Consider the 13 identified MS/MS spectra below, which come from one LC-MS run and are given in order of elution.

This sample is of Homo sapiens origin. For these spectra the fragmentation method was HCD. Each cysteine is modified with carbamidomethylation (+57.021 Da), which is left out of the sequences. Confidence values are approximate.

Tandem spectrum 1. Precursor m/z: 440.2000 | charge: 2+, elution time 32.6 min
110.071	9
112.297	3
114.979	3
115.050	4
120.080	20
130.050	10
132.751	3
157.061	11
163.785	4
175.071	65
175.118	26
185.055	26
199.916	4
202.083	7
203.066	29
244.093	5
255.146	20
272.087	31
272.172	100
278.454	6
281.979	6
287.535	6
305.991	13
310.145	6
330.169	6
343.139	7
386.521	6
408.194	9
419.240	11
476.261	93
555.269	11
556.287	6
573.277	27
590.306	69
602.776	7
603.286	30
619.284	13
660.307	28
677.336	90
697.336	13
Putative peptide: DSSNGFPR (confident)
Elemental formula: C36H54N12O14 | Precursor mass error: -3.2 ppm
Fragment assignments: 175.118 (y1), 272.172 (y2), 419.240 (y3), 476.261 (y4), 590.306 (y5), 677.336 (y6), 203.066 (b2), 255.146 (y2-NH3), 573.277 (y5-NH3), 660.307 (y6-NH3), 330.169 (y6-H2O 2+), 185.055 (b2-H2O), 272.087 (b3-H2O), 175.071 (a2), 202.083 (SN internal), 120.080 (immonium F)

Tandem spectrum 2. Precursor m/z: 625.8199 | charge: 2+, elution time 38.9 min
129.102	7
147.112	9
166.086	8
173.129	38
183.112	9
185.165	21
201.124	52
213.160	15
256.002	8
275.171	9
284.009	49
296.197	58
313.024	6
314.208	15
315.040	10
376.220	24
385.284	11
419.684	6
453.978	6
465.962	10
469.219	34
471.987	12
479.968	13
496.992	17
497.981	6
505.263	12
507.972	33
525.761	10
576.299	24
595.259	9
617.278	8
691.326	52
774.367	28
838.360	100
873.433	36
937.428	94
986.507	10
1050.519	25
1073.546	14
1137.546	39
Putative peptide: ISIVM(ox)DAETQK (confident)
Elemental formula: C52H91N13O20S | Precursor mass error: +2.3 ppm
Fragment assignments: 147.112 (y1), 275.171 (y2), 376.220 (y3), 505.263 (y4), 576.299 (y5), 691.326 (y6), 838.360 (y7), 419.684 (y7 2+), 937.428 (y8), 469.219 (y8 2+), 1050.519 (y9), 525.761 (y9 2+), 1137.546 (y10), 201.124 (b2), 314.208 (b3), 129.102 (y1-H2O), 774.367 (y7-CH4SO), 873.433 (y8-CH4SO), 1073.546 (y10-CH4SO), 183.112 (b2-H2O), 296.197 (b3-H2O), 173.129 (a2), 185.165 (IV-CO internal), 213.160 (IV internal)

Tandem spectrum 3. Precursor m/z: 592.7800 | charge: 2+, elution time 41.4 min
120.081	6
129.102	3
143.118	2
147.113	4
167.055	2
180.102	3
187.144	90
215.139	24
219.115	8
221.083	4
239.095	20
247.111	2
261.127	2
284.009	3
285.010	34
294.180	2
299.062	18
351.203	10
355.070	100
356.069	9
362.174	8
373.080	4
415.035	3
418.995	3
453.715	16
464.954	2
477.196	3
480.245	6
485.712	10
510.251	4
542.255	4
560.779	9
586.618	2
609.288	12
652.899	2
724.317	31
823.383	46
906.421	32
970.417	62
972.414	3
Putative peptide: TLM(ox)VDEEGFK (confident)
Elemental formula: C51H81N11O19S | Precursor mass error: +2.0 ppm
Fragment assignments: 147.113 (y1), 294.180 (y2), 351.203 (y3), 480.245 (y4), 609.288 (y5), 724.317 (y6), 823.383 (y7), 970.417 (y8), 485.712 (y8 2+), 542.255 (y9 2+), 215.139 (b2), 362.174 (b3), 129.102 (y1-H2O), 906.421 (y8-CH4SO), 453.715 (y8-CH4SO 2+), 477.196 (y8-NH3 2+), 187.144 (a2), 560.779 (prec-CH4SO 2+), 219.115 (M(ox)V-CO internal), 247.111 (M(ox)V internal), 261.127 (LM(ox) internal), 120.081 (immonium F)

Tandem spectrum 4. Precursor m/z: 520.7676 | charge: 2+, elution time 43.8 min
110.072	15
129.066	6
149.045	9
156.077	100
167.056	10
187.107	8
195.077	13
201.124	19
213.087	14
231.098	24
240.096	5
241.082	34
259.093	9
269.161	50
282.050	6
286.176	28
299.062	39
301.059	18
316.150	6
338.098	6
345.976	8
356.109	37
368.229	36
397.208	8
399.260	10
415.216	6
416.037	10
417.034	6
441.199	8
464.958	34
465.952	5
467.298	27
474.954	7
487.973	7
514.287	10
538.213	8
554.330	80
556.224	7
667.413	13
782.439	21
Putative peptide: EQ(deam)DLSVVIH (confident)
Elemental formula: C45H73N11O17 | Precursor mass error: +2.0 ppm
Fragment assignments: 156.077 (y1), 269.161 (y2), 368.229 (y3), 467.298 (y4), 554.330 (y5), 667.413 (y6), 782.439 (y7), 259.093 (b2), 241.082 (b2-H2O), 356.109 (b3-H2O), 556.224 (b5-H2O), 231.098 (a2), 187.107 (SV internal), 201.124 (LS internal), 286.176 (SVV internal), 316.150 (DLS internal), 399.260 (LSVV internal), 415.216 (DLSV internal), 110.072 (immonium H)

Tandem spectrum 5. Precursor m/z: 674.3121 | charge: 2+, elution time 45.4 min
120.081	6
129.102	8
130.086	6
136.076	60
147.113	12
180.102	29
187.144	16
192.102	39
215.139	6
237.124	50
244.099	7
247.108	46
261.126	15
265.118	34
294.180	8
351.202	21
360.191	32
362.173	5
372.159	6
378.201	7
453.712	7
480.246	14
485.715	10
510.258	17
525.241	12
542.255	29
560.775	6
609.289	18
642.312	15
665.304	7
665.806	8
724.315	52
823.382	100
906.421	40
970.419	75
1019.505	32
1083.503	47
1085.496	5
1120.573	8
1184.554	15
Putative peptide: YTLM(ox)VDEEGFK (confident)
Elemental formula: C60H90N12O21S | Precursor mass error: +2.4 ppm
Fragment assignments: 147.113 (y1), 294.180 (y2), 351.202 (y3), 480.246 (y4), 609.289 (y5), 724.315 (y6), 823.382 (y7), 970.419 (y8), 485.715 (y8 2+), 1083.503 (y9), 542.255 (y9 2+), 1184.554 (y10), 265.118 (b2), 378.201 (b3), 525.241 (b4), 129.102 (y1-H2O), 130.086 (y1-NH3), 906.421 (y8-CH4SO), 453.712 (y8-CH4SO 2+), 1019.505 (y9-CH4SO), 510.258 (y9-CH4SO 2+), 247.108 (b2-H2O), 360.191 (b3-H2O), 237.124 (a2), 642.312 (prec-CH4SO 2+), 665.304 (prec-H2O 2+), 187.144 (TL-CO internal), 215.139 (TL internal), 261.126 (LM(ox) internal), 362.173 (TLM(ox) internal), 120.081 (immonium F), 136.076 (immonium Y), 665.806 (prec-H2O 2+ 13C)

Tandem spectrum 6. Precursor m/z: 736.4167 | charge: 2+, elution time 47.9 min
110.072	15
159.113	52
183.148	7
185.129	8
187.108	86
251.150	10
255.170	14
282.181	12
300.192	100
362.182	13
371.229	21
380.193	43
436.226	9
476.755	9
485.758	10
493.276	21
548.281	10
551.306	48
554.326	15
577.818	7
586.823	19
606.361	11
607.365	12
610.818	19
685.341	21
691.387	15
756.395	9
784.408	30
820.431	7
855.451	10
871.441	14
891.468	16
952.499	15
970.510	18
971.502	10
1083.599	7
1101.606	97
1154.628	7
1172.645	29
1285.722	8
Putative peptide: SVIAPLAEHHVSVL (confident)
Elemental formula: C67H110N18O19 | Precursor mass error: -0.4 ppm
Fragment assignments: 554.326 (y5), 691.387 (y6), 820.431 (y7), 891.468 (y8), 1101.606 (y10), 551.306 (y10 2+), 1172.645 (y11), 586.823 (y11 2+), 1285.722 (y12), 187.108 (b2), 300.192 (b3), 371.229 (b4), 1154.628 (b11), 577.818 (b11 2+), 1083.599 (y10-H2O), 282.181 (b3-H2O), 159.113 (a2), 185.129 (IA internal), 548.281 (PLAEH internal), 685.341 (PLAEHH internal), 110.072 (immonium H)

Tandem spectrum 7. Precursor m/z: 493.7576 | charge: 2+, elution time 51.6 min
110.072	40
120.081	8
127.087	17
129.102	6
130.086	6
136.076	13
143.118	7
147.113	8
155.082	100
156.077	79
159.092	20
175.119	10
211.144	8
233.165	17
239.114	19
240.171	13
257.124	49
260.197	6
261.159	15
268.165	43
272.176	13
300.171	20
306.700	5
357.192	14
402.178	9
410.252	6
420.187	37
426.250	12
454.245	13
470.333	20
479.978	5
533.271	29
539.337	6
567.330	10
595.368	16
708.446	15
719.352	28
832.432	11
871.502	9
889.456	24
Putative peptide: PGLWLYTH (confident)
Elemental formula: C49H67N11O11 | Precursor mass error: -1.5 ppm
Fragment assignments: 156.077 (y1), 257.124 (y2), 420.187 (y3), 533.271 (y4), 719.352 (y5), 832.432 (y6), 889.456 (y7), 155.082 (b2), 268.165 (b3), 454.245 (b4), 567.330 (b5), 239.114 (y2-H2O), 402.178 (y3-H2O), 127.087 (a2), 240.171 (a3), 426.250 (a4), 539.337 (a5), 272.176 (LW-CO internal), 300.171 (LW internal), 357.192 (GLW internal), 110.072 (immonium H), 136.076 (immonium Y), 159.092 (immonium W)

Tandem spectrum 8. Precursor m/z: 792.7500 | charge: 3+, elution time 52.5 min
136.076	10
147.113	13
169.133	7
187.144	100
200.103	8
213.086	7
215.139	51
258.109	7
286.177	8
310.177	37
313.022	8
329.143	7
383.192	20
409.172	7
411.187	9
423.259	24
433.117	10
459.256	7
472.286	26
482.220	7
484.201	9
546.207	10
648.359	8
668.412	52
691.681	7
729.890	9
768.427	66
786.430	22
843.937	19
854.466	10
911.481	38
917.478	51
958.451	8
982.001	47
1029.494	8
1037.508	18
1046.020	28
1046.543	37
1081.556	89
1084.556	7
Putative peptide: TLAQEFDIYREVGGEPVPVTR (fairly confident)
Elemental formula: C106H166N28O34 | Precursor mass error: +6.7 ppm
Fragment assignments: 472.286 (y4), 668.412 (y6), 854.466 (y8), 911.481 (y9), 648.359 (y12 2+), 729.890 (y13 2+), 786.430 (y14 2+), 843.937 (y15 2+), 917.478 (y16 2+), 982.001 (y17 2+), 1046.020 (y18 2+), 1081.556 (y19 2+), 215.139 (b2), 286.177 (b3), 1037.508 (y18-NH3 2+), 187.144 (a2), 200.103 (AQ internal), 258.109 (QE internal), 329.143 (AQE internal), 383.192 (GEPV internal), 136.076 (immonium Y)

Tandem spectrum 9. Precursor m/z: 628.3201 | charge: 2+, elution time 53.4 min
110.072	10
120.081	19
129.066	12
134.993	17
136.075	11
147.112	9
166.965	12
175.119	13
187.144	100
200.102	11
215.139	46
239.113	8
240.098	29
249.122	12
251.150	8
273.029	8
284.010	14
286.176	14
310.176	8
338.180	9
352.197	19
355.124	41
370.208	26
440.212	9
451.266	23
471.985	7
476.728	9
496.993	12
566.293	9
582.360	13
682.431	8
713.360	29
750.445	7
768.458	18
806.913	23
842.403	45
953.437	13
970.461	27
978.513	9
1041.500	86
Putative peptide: TLAQEFDIYR (confident)
Elemental formula: C57H86N14O18 | Precursor mass error: +1.0 ppm
Fragment assignments: 175.119 (y1), 338.180 (y2), 451.266 (y3), 566.293 (y4), 713.360 (y5), 842.403 (y6), 970.461 (y7), 1041.500 (y8), 215.139 (b2), 286.176 (b3), 953.437 (y7-NH3), 476.728 (y7-H2O 2+), 187.144 (a2), 200.102 (AQ internal), 120.081 (immonium F), 136.075 (immonium Y)

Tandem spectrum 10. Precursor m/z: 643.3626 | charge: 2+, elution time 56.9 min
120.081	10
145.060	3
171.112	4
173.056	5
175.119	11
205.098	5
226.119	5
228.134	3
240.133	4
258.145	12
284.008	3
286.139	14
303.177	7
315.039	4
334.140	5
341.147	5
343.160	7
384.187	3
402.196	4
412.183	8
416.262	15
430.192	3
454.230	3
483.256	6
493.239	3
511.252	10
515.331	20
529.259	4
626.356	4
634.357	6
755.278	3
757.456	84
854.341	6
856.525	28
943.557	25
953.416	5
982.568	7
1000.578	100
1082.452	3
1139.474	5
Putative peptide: DGIGSVIEVLQR (confident)
Elemental formula: C55H96N16O19 | Precursor mass error: +5.3 ppm
Fragment assignments: 175.119 (y1), 303.177 (y2), 416.262 (y3), 515.331 (y4), 757.456 (y6), 856.525 (y7), 943.557 (y8), 1000.578 (y9), 173.056 (b2), 286.139 (b3), 343.160 (b4), 430.192 (b5), 529.259 (b6), 626.356 (y5-H2O), 982.568 (y9-H2O), 412.183 (b5-H2O), 511.252 (b6-H2O), 145.060 (a2), 258.145 (a3), 402.196 (a5), 634.357 (prec-H2O 2+), 171.112 (GI internal), 228.134 (GIG internal)

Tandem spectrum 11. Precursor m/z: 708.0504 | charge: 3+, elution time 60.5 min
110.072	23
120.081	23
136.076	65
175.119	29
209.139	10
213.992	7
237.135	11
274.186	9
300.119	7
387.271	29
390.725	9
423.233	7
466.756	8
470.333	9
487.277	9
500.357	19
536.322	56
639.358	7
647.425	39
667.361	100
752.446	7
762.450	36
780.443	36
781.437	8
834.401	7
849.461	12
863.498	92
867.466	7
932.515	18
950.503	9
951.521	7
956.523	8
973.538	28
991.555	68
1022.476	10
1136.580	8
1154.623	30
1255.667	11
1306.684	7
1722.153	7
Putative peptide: HVSVLMLSTYQTDFILVR (confident)
Elemental formula: C97H156N24O27S | Precursor mass error: +0.1 ppm
Fragment assignments: 175.119 (y1), 274.186 (y2), 387.271 (y3), 500.357 (y4), 647.425 (y5), 762.450 (y6), 863.498 (y7), 991.555 (y8), 1154.623 (y9), 1255.667 (y10), 237.135 (b2), 423.233 (b4), 536.322 (b5), 667.361 (b6), 780.443 (b7), 390.725 (b7 2+), 867.466 (b8), 973.538 (y8-H2O), 487.277 (y8-H2O 2+), 849.461 (b8-H2O), 950.503 (b9-H2O), 209.139 (a2), 752.446 (a7), 110.072 (immonium H), 120.081 (immonium F), 136.076 (immonium Y)

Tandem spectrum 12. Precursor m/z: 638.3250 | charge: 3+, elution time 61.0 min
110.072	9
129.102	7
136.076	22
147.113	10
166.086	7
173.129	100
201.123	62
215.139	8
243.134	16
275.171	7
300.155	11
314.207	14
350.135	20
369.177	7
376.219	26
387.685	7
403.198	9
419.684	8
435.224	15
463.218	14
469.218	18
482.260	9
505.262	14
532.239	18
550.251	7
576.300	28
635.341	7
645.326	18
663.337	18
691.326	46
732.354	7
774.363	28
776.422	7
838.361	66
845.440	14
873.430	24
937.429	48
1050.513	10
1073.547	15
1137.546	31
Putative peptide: SLIEGYISIVM(ox)DAETQK (confident)
Elemental formula: C83H137N19O30S | Precursor mass error: +1.7 ppm
Fragment assignments: 147.113 (y1), 275.171 (y2), 376.219 (y3), 505.262 (y4), 576.300 (y5), 691.326 (y6), 838.361 (y7), 419.684 (y7 2+), 937.429 (y8), 469.218 (y8 2+), 1050.513 (y9), 1137.546 (y10), 201.123 (b2), 314.207 (b3), 663.337 (b6), 776.422 (b7), 129.102 (y1-H2O), 774.363 (y7-CH4SO), 387.685 (y7-CH4SO 2+), 873.430 (y8-CH4SO), 1073.547 (y10-CH4SO), 482.260 (b5-H2O), 645.326 (b6-H2O), 845.440 (b8-H2O), 173.129 (a2), 635.341 (a6), 215.139 (IE-CO internal), 243.134 (IE internal), 300.155 (IEG internal), 350.135 (EGY internal), 463.218 (IEGY internal), 136.076 (immonium Y)

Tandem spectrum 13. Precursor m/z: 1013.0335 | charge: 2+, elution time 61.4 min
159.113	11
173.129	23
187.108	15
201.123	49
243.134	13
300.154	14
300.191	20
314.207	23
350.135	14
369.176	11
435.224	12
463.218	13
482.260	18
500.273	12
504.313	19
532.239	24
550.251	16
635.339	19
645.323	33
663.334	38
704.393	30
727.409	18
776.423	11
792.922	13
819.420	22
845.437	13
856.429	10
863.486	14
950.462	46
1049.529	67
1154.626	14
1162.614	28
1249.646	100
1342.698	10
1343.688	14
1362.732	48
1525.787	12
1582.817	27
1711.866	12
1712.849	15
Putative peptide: SLIEGYISIVMDAETQKK (confident)
Elemental formula: C89H149N21O30S | Precursor mass error: +1.2 ppm
Fragment assignments: 504.313 (y4), 704.393 (y6), 819.420 (y7), 950.462 (y8), 1049.529 (y9), 1162.614 (y10), 1249.646 (y11), 1362.732 (y12), 1525.787 (y13), 1582.817 (y14), 1711.866 (y15), 856.429 (y15 2+), 201.123 (b2), 314.207 (b3), 500.273 (b5), 663.334 (b6), 776.423 (b7), 482.260 (b5-H2O), 645.323 (b6-H2O), 845.437 (b8-H2O), 173.129 (a2), 635.339 (a6), 243.134 (IE internal), 300.154 (IEG internal), 300.191 (SIV internal), 350.135 (EGY internal), 463.218 (IEGY internal)